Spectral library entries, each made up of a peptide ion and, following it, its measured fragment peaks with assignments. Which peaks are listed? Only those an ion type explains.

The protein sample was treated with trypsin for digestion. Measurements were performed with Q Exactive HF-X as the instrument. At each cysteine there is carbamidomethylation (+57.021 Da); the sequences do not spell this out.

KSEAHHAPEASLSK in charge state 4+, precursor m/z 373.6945
101.108 ... 8% (a1)
102.056 ... 13% (imm E)
110.072 ... 61% (imm H)
129.103 ... 80% (y1-H2O)
130.087 ... 27% (y1-NH3)
147.113 ... 33% (y1)
199.108 ... 15% (b2-NH3)
216.135 ... 21% (b2)
234.145 ... 100% (y2)
286.813 ... 7% (b8+++)
298.140 ... 14% (internal-APE)
337.156 ... 28% (b6-NH3++)
345.669 ... 35% (b6++)
347.229 ... 23% (y3)
381.189 ... 41% (b7++)
421.199 ... 6% (b8-NH3++)
429.715 ... 13% (b8++)
434.262 ... 37% (y4)
485.726 ... 7% (b9-NH3++)
494.237 ... 26% (b9++)
505.301 ... 16% (y5)
520.748 ... 8% (b10-H2O++)
529.758 ... 7% (b10++)
530.257 ... 8% (b10++ M+1)
553.274 ... 18% (b5)
744.346 ... 8% (b7-NH3)
761.372 ... 16% (b7)
ID confidence: confident

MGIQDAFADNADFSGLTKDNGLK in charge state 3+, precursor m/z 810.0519
101.071 ... 27% (imm Q)
104.053 ... 18% (imm M)
120.081 ... 100% (imm F)
129.102 ... 78% (y1-H2O)
130.086 ... 22% (y1-NH3)
143.118 ... 21% (internal-GI-CO)
147.112 ... 37% (y1)
171.112 ... 13% (internal-GI)
187.071 ... 11% (internal-DA)
189.069 ... 38% (b2)
219.112 ... 9% (internal-AF)
242.149 ... 12% (internal-IQ)
244.092 ... 22% (internal-QD)
301.113 ... 10% (internal-ADN)
302.152 ... 23% (b3)
315.129 ... 13% (internal-QDA)
317.218 ... 8% (y3)
334.139 ... 21% (internal-DAF)
357.176 ... 9% (internal-IQD)
430.211 ... 10% (b4)
431.260 ... 23% (y4)
546.287 ... 16% (y5)
590.321 ... 11% (y11++)
674.385 ... 11% (y6)
740.375 ... 15% (y14++)
775.430 ... 27% (y7)
797.887 ... 18% (y15++)
833.406 ... 33% (y16++)
906.940 ... 27% (y17++)
942.459 ... 13% (y18++)
945.534 ... 30% (y9)
999.971 ... 20% (y19++)
1032.567 ... 38% (y10)
1055.495 ... 15% (y20-NH3++)
1179.636 ... 27% (y11)
1294.662 ... 26% (y12)
1365.702 ... 9% (y13)
1594.771 ... 9% (y15)
ID confidence: confident

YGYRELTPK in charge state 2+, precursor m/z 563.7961
101.107 ... 6% (imm K)
102.055 ... 6% (imm E)
129.102 ... 63% (y1-H2O)
130.086 ... 19% (y1-NH3)
136.075 ... 46% (imm Y)
147.112 ... 44% (y1)
193.097 ... 3% (a2)
221.092 ... 4% (b2)
226.154 ... 30% (y2-H2O)
227.138 ... 3% (y2-NH3)
244.165 ... 100% (y2)
345.210 ... 5% (y3)
540.255 ... 5% (b4)
554.792 ... 26% (p-H2O++)
641.302 ... 6% (a5)
669.297 ... 10% (b5)
754.386 ... 11% (a6)
782.380 ... 16% (b6)
855.432 ... 35% (a7)
865.417 ... 45% (b7-H2O)
883.427 ... 67% (b7)
945.513 ... 3% (y8-H2O)
963.524 ... 7% (y8)
ID confidence: confident

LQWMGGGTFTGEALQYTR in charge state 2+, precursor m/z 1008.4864
101.071 ... 6% (imm Q)
102.055 ... 4% (imm E)
104.053 ... 5% (imm M)
120.081 ... 19% (imm F)
136.076 ... 24% (imm Y)
159.091 ... 28% (imm W)
175.119 ... 13% (y1)
214.155 ... 5% (a2)
225.123 ... 13% (b2-NH3)
242.149 ... 100% (b2)
276.167 ... 7% (y2)
290.131 ... 14% (internal-WM-CO)
315.146 ... 4% (internal-QW)
318.126 ... 5% (internal-WM)
428.228 ... 37% (b3)
439.228 ... 14% (y3)
559.268 ... 4% (b4)
567.286 ... 14% (y4)
680.370 ... 7% (y5)
751.408 ... 19% (y6)
880.447 ... 6% (y7)
937.472 ... 32% (y8)
1038.520 ... 34% (y9)
1185.588 ... 26% (y10)
1286.634 ... 12% (y11)
1343.656 ... 17% (y12)
1400.679 ... 23% (y13)
1439.691 ... 8% (y14-H2O)
1457.700 ... 84% (y14)
1588.740 ... 35% (y15)
1774.820 ... 17% (y16)
ID confidence: confident